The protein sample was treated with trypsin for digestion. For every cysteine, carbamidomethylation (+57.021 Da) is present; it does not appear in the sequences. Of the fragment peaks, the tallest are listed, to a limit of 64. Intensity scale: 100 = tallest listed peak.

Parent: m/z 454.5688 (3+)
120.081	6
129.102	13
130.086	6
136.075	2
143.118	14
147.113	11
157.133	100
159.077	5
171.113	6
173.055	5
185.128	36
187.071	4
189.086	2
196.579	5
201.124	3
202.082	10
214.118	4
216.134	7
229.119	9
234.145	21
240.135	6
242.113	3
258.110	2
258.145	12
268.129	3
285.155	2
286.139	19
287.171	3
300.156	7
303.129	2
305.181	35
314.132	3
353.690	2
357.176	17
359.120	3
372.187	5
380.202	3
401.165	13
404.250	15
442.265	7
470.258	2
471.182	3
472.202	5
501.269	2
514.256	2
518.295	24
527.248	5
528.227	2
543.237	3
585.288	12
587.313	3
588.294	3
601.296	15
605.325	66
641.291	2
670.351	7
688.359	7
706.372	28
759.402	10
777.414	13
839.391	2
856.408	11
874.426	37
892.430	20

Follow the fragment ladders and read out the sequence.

A neutral mass of 1360.685 Da follows from the precursor at m/z 454.5688 with charge 3+.

The y series goes from the C-terminus, and its starting value is water plus a proton (19.018):
y1 147.113: +128.095 = K
y2 234.145: +87.032 = S
y3 305.181: +71.036 = A
y4 404.250: +99.069 = V
y5 518.295: +114.045 = N
y6 605.325: +87.030 = S
y7 706.372: +101.047 = T
y8 777.414: +71.042 = A
y9 892.430: +115.016 = D
Difference between MH+ and the last y ion: 469.26 = a gap (residues unknown)

Take a proton (1.007) as the start and read the b series from the N-terminus:
b2 185.128: +184.121 = possibly A + L/I
b3 300.156: +115.028 = D
b4 357.176: +57.020 = G
b5 470.258: +113.082 = L/I
b6 585.288: +115.030 = D

Result: {184.121}DGLDATSNVASK, incomplete where a mass is shown. L = Leu or Ile.

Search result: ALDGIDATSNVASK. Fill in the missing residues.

AL accounts for the 184.121 gap (calc. 184.121).
The peptide's calculated mass is 1360.683 Da.

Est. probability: 99%
Assignments: y1-H2O = 129.10, y1-NH3 = 130.09, internal GI-CO = 143.12, y1 = 147.11, a2 = 157.13, internal AS = 159.08, internal GI = 171.11, internal DG = 173.06, b2 = 185.13, internal DA = 187.07, internal TS = 189.09, internal LD-CO = 201.12, internal SN = 202.08, internal NV = 214.12, y2-H2O = 216.13, internal LD = 229.12, y2 = 234.15, internal VAS-H2O = 240.14, internal VAS = 258.15, internal NVA = 285.16, internal LDG = 286.14, y3-H2O = 287.17, b3 = 300.16, internal TSN = 303.13, y3 = 305.18, y7++ = 353.69, b4 = 357.18, internal SNVA = 372.19, y8-H2O++ = 380.20, internal DGID = 401.17, y4 = 404.25, a5 = 442.27, b5 = 470.26, y5-NH3 = 501.27, y5 = 518.30, b6 = 585.29, y6-H2O = 587.31, y6-NH3 = 588.29, y6 = 605.33, y7-H2O = 688.36, y7 = 706.37, y8-H2O = 759.40, y8 = 777.41, y9-H2O = 874.43, y9 = 892.43